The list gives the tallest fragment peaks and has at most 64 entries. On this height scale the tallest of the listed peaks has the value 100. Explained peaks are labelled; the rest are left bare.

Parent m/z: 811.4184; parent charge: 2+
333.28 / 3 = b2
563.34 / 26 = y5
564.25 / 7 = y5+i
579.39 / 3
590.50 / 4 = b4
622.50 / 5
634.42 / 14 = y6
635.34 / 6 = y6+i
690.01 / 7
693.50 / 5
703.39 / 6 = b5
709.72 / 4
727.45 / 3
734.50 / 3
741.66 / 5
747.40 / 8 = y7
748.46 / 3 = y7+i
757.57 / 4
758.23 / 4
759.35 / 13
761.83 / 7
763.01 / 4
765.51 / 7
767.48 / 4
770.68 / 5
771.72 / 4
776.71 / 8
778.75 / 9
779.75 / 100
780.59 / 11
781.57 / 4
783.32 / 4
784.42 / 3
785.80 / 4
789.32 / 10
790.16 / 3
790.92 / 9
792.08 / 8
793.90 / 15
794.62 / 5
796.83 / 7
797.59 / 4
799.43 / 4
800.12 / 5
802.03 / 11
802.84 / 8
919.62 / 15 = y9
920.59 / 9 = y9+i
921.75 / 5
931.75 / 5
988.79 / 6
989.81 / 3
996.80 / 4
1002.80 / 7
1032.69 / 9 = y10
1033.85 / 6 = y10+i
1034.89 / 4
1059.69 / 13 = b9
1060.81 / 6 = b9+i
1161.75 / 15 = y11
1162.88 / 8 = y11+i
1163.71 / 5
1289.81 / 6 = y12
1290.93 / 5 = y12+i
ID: [Carbamidomethyl]-M[Oxidation]QKEITALAPSTMK
Reliability: highly likely
Monoisotopic mass: 1620.8215 Da
Error: +0.5 ppm
Matched intensity: 32%
Bond coverage: 7 of 13
Neutral mass: 1620.822 Da
Order taken from the database: M1-Q2, T6-A7, P10-K14

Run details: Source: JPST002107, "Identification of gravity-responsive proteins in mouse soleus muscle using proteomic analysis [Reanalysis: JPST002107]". This sample is of Mus musculus origin. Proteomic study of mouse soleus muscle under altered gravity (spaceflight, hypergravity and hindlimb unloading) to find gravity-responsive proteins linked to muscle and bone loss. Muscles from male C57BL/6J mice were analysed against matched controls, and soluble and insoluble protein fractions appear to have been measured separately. Experimental condition: strain: C57BL/6J; material: soleus muscle; treatment: hypergravity. Proteins were digested with trypsin. The measurements were made on LTQ Orbitrap Elite. Expect fragment mass errors of up to 0.5 m/z.